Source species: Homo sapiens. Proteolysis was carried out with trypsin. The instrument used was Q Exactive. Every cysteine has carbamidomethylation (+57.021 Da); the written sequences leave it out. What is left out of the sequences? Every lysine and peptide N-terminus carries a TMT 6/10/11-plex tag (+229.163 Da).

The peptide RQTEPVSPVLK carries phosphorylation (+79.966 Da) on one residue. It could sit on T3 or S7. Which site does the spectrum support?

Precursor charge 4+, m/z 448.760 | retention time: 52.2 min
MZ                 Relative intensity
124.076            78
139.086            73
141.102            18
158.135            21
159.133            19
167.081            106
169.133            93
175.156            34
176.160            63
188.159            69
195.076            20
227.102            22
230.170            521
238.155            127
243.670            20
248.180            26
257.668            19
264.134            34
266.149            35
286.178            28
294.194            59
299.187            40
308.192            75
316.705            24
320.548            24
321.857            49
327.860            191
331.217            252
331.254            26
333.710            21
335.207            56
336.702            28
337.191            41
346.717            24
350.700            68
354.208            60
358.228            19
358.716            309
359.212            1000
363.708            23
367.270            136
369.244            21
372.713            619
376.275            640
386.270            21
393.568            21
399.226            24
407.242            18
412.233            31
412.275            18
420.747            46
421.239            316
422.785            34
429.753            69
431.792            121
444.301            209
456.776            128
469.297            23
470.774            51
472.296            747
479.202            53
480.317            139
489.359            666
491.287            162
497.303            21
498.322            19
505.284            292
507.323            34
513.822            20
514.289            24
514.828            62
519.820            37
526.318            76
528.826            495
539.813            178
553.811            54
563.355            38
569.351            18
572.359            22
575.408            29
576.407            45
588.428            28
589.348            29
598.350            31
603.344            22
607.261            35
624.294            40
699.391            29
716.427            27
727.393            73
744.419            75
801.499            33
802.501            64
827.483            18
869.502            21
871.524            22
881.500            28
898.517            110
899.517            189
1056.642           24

The peptide is RQTEPVS[+79.9663]PVLK, with the modification on S7. S7 accounts for b4++ at 372.713, b5++ at 421.239 and b4+ at 744.419, which T3 cannot do.

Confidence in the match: firm, 99%
Interpreted peaks: 230.170 [intact tag] | 257.668 [b2++] | 299.187 [b3-H2O++] | 308.192 [b3++] | 363.708 [b4-H2O++] | 372.713 [b4++] | 376.275 [y1+] | 386.270 [b1+] | 412.233 [b5-H2O++] | 421.239 [b5++] | 470.774 [b6++] | 489.359 [y2+] | 497.303 [b2-NH3+] | 505.284 [b7-H3PO4++] | 553.811 [b8-H3PO4++] | 588.428 [y3+] | 598.350 [b3-NH3+] | 603.344 [b9-H3PO4++] | 716.427 [a4+] | 727.393 [b4-NH3+] | 744.419 [b4+]